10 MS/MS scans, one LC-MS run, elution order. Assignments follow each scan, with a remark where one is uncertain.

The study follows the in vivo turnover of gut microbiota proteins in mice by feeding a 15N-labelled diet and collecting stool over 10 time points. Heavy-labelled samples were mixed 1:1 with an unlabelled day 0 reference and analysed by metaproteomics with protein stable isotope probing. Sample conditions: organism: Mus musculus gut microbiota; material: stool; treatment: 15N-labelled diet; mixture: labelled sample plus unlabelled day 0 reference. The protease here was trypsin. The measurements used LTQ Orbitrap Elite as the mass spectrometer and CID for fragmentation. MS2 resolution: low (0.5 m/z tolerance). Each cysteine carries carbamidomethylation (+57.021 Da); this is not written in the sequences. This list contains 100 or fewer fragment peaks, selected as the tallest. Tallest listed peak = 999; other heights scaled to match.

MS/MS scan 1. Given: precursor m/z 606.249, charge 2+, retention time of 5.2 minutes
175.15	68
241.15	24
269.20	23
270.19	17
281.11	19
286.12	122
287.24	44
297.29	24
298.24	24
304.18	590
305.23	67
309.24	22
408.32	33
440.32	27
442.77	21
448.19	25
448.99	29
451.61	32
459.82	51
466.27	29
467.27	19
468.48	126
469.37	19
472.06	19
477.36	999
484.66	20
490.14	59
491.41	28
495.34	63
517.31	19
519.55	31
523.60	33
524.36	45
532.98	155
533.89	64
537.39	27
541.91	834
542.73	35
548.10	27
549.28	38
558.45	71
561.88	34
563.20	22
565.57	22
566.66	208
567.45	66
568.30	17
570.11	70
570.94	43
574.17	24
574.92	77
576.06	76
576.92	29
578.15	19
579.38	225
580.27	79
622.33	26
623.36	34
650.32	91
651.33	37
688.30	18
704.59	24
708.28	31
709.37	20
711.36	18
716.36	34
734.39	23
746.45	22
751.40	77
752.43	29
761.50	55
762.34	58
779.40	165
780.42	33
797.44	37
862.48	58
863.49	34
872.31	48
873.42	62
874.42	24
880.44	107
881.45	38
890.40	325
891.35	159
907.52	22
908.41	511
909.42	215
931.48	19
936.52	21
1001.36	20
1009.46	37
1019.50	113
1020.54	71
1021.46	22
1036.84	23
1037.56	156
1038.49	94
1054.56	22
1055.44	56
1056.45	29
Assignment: EEGQQQGEER and a sodium ion in place of a proton (+21.982 Da), position not fixed by the fragments
Confidence: 0.90
Assigned peaks:
| m/z | ion |
|---|---|
| 304.18 | y2 |
| 908.41 | b8 |
| 890.40 | b8-H2O |
| 909.42 | b8 13C |
| 779.40 | b7 |
| 1037.56 | b9 |
| 286.12 | y2-H2O |
| 1019.50 | b9-H2O |
| 880.44 | a8 |
| 1038.49 | b9 13C |
| 175.15 | y1 |
| 762.34 | b7-NH3 |
| 780.42 | b7 13C |
| 466.27 | b4 |
| 448.19 | b4-H2O |
| 746.45 | y6 |
| 281.11 | b2 |

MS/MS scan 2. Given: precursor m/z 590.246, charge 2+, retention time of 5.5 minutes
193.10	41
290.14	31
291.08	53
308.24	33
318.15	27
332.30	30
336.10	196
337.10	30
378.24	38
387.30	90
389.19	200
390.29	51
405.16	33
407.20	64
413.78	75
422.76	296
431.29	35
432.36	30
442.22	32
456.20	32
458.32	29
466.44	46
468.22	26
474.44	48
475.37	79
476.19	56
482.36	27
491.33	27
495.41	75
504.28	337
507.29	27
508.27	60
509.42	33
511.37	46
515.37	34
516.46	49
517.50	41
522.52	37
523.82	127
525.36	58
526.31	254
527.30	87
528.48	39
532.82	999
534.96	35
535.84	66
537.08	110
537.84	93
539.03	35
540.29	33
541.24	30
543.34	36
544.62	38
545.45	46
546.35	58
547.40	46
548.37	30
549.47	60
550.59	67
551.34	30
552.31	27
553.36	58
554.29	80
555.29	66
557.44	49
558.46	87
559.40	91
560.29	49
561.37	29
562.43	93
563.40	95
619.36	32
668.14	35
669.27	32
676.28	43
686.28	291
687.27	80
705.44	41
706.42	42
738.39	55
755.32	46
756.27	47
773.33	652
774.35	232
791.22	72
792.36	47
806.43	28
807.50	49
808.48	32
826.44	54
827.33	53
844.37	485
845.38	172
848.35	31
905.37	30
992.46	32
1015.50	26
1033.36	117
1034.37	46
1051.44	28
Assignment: N[Deamidated]GYASCHGGQK
Confidence: 0.99
Backbone bonds with an ion: 10 of 10
Assigned peaks:
| m/z | ion |
|---|---|
| 532.82 | y10^2 |
| 773.33 | y7 |
| 844.37 | y8 |
| 504.28 | y9^2 |
| 422.76 | y8^2 |
| 686.28 | y6 |
| 526.31 | y5 |
| 774.35 | y7 13C |
| 389.19 | y4 |
| 336.10 | b3 |
| 845.38 | y8 13C |
| 523.82 | y10-H2O^2 |
| 1033.36 | b10 |
| 387.30 | y7^2 or b7-H2O^2 |
| 527.30 | y5 13C |
| 687.27 | y6 13C |
| 791.22 | b7 |
| 407.20 | b4 |
| 826.44 | y8-H2O |
| 390.29 | y4 13C |
| 756.27 | y7-NH3 |
| 792.36 | b7 13C |
| 1034.37 | b10 13C |
| 755.32 | y7-H2O |
| 848.35 | b8 |
| 332.30 | y3 |
| 905.37 | b9 |
| 318.15 | b3-H2O |

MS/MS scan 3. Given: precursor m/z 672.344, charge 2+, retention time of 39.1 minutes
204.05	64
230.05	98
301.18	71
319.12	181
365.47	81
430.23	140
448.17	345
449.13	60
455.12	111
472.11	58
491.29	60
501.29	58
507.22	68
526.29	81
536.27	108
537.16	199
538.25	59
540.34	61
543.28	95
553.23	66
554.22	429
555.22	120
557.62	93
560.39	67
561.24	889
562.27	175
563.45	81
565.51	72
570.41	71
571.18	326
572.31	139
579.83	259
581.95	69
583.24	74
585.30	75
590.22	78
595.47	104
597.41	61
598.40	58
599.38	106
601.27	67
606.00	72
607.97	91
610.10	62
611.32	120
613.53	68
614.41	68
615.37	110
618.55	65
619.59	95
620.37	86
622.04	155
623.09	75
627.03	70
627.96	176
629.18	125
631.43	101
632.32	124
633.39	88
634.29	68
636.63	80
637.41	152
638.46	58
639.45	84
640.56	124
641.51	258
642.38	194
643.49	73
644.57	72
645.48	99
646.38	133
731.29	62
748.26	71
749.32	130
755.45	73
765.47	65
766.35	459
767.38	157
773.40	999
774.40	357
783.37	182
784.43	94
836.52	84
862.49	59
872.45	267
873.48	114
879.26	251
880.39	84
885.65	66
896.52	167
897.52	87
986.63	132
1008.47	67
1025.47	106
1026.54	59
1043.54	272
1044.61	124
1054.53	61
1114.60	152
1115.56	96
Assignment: DNAGNVLVIEN[Deamidated]GK
Confidence: 0.95
Backbone bonds with an ion: 9 of 12
Assigned peaks:
| m/z | ion |
|---|---|
| 773.40 | y7 |
| 561.24 | y5 |
| 766.35 | b8-NH3 |
| 554.22 | b6-NH3 |
| 774.40 | y7 13C |
| 448.17 | y4 |
| 571.18 | b6 |
| 1043.54 | y10 |
| 872.45 | y8 |
| 783.37 | b8 |
| 319.12 | y3 |
| 562.27 | y5 13C |
| 896.52 | b9 |
| 767.38 | b8-NH3 13C |
| 1114.60 | y11 |
| 572.31 | b6 13C |
| 986.63 | y9 |
| 1044.61 | y10 13C |
| 555.22 | b6-NH3 13C |
| 873.48 | y8 13C |
| 455.12 | b5-NH3 |
| 1025.47 | b10 |
| 230.05 | b2 |
| 1115.56 | y11 13C |
| 543.28 | y5-H2O |
| 784.43 | b8 13C |
| 897.52 | b9 13C |
| 1008.47 | b10-NH3 |
| 553.23 | b6-H2O |
| 765.47 | b8-H2O |
| 204.05 | y2 |
| 449.13 | y4 13C |
| 472.11 | b5 |

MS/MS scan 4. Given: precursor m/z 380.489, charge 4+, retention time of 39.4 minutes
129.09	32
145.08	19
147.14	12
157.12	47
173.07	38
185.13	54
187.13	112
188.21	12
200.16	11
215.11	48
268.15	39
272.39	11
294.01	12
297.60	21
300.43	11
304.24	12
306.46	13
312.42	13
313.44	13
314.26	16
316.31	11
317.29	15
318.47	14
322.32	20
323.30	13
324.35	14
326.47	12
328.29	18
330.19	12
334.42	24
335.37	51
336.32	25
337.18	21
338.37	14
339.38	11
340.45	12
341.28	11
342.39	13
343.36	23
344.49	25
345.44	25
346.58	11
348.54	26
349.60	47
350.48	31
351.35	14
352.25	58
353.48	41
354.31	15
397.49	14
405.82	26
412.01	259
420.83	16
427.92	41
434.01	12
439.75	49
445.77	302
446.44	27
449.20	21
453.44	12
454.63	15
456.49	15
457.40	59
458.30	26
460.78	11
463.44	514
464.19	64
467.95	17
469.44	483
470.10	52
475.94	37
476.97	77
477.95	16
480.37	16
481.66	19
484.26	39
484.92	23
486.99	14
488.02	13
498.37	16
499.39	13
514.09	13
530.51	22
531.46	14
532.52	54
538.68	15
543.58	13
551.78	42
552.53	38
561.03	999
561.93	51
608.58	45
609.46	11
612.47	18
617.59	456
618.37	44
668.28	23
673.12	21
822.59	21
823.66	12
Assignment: IATIGLKPINTHIK
Confidence: 0.99
Backbone bonds with an ion: 7 of 13
Assigned peaks:
| m/z | ion |
|---|---|
| 561.03 | y10^2 |
| 463.44 | y13-H2O^3 |
| 469.44 | y13^3 |
| 617.59 | y11^2 |
| 412.01 | y7^2 or y11^3 |
| 185.13 | b2 |
| 532.52 | y9^2 |
| 157.12 | a2 |
| 268.15 | b3-H2O |
| 475.94 | y8^2 |
| 822.59 | y7 |
| 823.66 | y7 13C |

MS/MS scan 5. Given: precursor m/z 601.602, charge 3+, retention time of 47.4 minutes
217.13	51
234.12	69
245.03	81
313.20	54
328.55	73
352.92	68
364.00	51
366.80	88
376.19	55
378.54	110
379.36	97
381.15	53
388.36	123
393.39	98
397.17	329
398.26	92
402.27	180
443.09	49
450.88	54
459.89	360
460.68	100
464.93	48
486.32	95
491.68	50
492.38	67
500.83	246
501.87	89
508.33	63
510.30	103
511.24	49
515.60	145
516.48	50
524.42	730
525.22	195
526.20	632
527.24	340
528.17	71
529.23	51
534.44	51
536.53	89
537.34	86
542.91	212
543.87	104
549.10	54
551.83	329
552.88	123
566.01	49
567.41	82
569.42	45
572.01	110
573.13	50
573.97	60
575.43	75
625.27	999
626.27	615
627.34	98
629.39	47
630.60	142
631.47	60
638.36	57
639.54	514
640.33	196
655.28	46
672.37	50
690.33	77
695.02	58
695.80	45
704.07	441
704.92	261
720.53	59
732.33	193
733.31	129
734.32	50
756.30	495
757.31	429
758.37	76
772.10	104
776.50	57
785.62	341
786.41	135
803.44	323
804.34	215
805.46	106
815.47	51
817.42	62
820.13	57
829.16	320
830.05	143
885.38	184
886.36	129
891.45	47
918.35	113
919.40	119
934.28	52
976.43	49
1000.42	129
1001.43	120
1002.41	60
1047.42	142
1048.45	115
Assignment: IRDTDMADEMVQ[Deamidated]YSK
Confidence: 0.98
Backbone bonds with an ion: 10 of 14
Assigned peaks:
| m/z | ion |
|---|---|
| 625.27 | y5 |
| 524.42 | b9^2 |
| 526.20 | y4 |
| 639.54 | b11^2 |
| 756.30 | y6 |
| 704.07 | b12^2 |
| 459.89 | b8^2 |
| 785.62 | b13^2 |
| 397.17 | y3 |
| 803.44 | b7 |
| 829.16 | b14^2 |
| 500.83 | y8^2 |
| 804.34 | b7 13C |
| 732.33 | b6 |
| 885.38 | y7 |
| 402.27 | b7^2 |
| 1047.42 | b9 |
| 1000.42 | y8 |
| 886.36 | y7 13C |
| 1048.45 | b9 13C |
| 918.35 | b8 |
| 393.39 | b7-H2O^2 |
| 486.32 | b4 |
| 398.26 | y3 13C |
| 536.53 | y9^2 |
| 366.80 | b6^2 |
| 234.12 | y2 |
| 217.13 | y2-NH3 |

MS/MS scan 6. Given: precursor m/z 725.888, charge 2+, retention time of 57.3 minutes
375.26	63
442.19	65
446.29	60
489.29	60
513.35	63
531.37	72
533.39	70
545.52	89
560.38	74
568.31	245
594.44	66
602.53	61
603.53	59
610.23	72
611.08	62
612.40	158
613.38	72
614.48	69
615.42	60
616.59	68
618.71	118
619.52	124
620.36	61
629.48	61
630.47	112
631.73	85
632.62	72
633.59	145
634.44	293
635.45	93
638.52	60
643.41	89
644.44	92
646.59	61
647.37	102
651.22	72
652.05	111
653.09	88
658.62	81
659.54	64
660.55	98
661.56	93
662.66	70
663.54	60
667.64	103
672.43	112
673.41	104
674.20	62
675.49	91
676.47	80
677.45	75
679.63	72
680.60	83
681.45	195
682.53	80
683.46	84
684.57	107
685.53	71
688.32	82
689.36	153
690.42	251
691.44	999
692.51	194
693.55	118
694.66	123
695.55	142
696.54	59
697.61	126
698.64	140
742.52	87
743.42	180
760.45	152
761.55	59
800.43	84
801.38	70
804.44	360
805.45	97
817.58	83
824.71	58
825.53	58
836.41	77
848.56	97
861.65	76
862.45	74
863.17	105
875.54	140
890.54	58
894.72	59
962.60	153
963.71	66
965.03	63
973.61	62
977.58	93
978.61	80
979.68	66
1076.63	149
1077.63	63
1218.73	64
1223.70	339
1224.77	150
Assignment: VQFNSAIGPYKGGL
Confidence: 0.99
Backbone bonds with an ion: 8 of 13
Assigned peaks:
| m/z | ion |
|---|---|
| 691.44 | y7 |
| 804.44 | y8 |
| 1223.70 | y12 |
| 634.44 | y6 |
| 692.51 | y7 13C |
| 743.42 | b7-NH3 |
| 612.40 | y12^2 |
| 962.60 | y10 |
| 760.45 | b7 |
| 1224.77 | y12 13C |
| 1076.63 | y11 |
| 875.54 | y9 |
| 647.37 | b6 |
| 805.45 | y8 13C |
| 635.45 | y6 13C |
| 742.52 | b7-H2O |
| 800.43 | b8-NH3 |
| 817.58 | b8 |
| 963.71 | y10 13C |
| 375.26 | b3 |
| 1077.63 | b10 |
| 629.48 | b6-H2O |
| 489.29 | b4 |
| 761.55 | b7 13C |

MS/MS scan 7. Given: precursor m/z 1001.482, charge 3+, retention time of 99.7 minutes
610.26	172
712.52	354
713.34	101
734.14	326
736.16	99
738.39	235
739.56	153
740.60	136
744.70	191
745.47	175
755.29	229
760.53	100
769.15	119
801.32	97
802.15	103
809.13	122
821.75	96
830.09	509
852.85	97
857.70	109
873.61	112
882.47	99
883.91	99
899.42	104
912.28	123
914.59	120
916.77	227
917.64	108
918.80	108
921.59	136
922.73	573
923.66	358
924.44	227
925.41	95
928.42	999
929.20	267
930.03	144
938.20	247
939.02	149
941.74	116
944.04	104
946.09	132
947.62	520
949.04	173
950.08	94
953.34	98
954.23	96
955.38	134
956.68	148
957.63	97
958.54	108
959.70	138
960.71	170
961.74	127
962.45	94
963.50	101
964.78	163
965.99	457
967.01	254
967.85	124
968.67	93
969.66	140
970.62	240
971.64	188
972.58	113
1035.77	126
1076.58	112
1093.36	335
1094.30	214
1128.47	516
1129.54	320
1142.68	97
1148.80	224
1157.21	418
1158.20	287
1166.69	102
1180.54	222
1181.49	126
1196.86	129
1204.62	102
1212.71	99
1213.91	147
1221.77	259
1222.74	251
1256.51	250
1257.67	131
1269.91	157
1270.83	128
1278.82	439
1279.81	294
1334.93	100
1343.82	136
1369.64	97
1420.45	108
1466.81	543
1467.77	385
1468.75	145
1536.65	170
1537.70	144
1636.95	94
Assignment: YGPENEQNLLWGLPLQFGWQYQSGR plus a sodium ion in place of a proton (+21.982 Da), site not determined
Confidence: 0.90
Assigned peaks:
| m/z | ion |
|---|---|
| 1466.81 | y12 |
| 1128.47 | y9 |
| 1278.82 | y21^2 or b21^2 |
| 1467.77 | y12 13C |
| 712.52 | b12^2 |
| 734.14 | y12^2 |
| 1129.54 | y9 13C |
| 1221.77 | y20^2 |
| 1256.51 | y10 |
| 938.20 | b16^2 |
| 738.39 | y6 |
| 1180.54 | b10 |
| 610.26 | y5 |
| 1536.65 | b13 |
| 1537.70 | b13 13C |
| 1257.67 | y10 13C |
| 1181.49 | b10 13C |
| 912.28 | y15^2 |
| 769.15 | b13^2 |
| 1420.45 | y24^2 |
| 963.50 | y8-H2O |
| 1369.64 | y11 |
| 1636.95 | y14 |

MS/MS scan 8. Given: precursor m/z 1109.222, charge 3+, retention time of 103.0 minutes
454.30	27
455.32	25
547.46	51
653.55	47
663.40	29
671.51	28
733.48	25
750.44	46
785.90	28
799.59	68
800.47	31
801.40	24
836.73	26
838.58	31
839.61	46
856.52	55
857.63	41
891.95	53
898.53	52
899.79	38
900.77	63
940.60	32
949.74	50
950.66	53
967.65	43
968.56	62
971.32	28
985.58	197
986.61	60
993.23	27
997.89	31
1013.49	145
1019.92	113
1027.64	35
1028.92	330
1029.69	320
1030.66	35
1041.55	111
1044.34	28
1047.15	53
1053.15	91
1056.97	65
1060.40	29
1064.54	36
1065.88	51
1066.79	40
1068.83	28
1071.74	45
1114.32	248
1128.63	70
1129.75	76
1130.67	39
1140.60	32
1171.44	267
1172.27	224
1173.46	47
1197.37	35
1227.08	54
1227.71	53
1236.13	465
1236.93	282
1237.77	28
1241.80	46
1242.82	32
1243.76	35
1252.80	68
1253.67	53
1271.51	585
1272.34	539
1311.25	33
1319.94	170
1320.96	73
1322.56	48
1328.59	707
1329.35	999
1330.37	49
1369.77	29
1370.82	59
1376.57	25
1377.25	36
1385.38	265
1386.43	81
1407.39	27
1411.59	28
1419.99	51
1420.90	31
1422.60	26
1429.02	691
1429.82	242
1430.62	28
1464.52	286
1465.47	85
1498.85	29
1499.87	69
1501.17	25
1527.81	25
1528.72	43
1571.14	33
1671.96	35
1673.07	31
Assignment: not identified

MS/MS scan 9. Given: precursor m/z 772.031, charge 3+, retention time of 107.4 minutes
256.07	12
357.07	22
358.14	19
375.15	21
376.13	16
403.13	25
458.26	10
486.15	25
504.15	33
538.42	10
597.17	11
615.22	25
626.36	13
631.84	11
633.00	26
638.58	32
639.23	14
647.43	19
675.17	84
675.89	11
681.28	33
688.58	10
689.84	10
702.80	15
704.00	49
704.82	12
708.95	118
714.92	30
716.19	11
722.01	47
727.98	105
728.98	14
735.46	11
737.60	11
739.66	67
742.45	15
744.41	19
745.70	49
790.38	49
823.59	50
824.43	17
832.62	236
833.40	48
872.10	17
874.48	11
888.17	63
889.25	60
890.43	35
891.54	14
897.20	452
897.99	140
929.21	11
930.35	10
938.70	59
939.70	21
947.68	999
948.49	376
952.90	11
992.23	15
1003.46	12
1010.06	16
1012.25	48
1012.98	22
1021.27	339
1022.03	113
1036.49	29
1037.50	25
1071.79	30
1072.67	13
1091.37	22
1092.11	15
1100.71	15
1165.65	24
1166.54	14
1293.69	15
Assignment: NGTFTEEQIQEFVDHFIMK via the M+1 peak
Confidence: 0.60
Close rivals: N[Deamidated]GTFTEEQIQEFVDHFIMK (0.25)
Assigned peaks for the leading candidate:
| m/z | ion |
|---|---|
| 947.68 | y15^2 |
| 897.20 | y14^2 |
| 1021.27 | y16^2 |
| 832.62 | y13^2 |
| 708.95 | y17-H2O^3 or y17-NH3^3 |
| 727.98 | y18-H2O^3 or y18-NH3^3 |
| 675.17 | y5 |
| 790.38 | y6 |
| 504.15 | b5-NH3 |
| 1036.49 | y8 |
| 403.13 | b4-NH3 |

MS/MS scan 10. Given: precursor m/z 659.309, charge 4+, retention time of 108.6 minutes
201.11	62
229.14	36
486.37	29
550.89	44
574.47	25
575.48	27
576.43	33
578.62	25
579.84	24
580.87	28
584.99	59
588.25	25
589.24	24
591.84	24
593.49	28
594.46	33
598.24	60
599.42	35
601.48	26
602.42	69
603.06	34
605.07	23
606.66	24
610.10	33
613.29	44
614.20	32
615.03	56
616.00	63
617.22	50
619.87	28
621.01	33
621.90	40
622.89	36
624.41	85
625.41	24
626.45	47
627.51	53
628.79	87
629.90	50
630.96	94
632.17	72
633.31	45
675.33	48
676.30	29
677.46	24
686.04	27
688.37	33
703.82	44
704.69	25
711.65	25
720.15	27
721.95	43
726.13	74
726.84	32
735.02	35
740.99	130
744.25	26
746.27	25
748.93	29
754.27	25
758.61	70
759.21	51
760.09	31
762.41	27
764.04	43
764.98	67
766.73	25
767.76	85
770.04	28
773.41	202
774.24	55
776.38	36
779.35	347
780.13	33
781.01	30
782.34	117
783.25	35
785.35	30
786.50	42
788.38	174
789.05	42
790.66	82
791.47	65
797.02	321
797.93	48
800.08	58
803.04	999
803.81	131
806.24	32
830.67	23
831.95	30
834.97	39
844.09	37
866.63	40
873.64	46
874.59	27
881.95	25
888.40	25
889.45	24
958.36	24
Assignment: no confident match